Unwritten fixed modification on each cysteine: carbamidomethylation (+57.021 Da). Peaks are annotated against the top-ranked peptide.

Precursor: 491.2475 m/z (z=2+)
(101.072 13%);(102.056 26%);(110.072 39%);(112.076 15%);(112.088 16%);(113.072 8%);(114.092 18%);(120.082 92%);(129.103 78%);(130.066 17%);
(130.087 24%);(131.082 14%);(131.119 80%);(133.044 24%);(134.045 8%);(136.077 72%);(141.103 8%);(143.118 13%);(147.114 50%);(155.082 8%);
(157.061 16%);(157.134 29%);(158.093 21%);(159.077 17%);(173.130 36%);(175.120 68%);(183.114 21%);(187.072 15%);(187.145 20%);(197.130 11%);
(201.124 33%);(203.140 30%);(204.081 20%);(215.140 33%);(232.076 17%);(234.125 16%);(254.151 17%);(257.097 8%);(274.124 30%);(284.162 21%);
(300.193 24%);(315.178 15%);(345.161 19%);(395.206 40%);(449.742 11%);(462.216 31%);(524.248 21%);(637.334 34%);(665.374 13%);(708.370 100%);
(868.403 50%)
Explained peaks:
y1 +R	175.120
y3 +GY	395.206
y4 +E	524.248
y5 +L	637.334
y6 +A	708.370
y7 +C	868.403
b2 +IC	274.124
b3 +A	345.161
y1-17	158.093
immonium E	102.056
immonium R-17	112.088
immonium C(cam)	133.044
immonium Y	136.077
Hits:
- ICALEGYR, probability 0.99
Modified residues: only the fixed ones; Calculated mass: 980.4750 Da; Mass error: +5.6 ppm; Bond coverage: 6 of 7; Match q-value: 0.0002; From protein: Asparagine--tRNA ligase, cytoplasmic (NARS1, A0A3Q2GV25); Organism: Equus caballus; Order taken from the database: G6-Y7

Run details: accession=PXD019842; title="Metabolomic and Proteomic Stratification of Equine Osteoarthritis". The analysed material came from Equus caballus. Conditions of this sample: material: synovial fluid; extract: ProteoMiner depleted. Digestion of the proteins employed trypsin. Measurements were performed with Q Exactive as the instrument.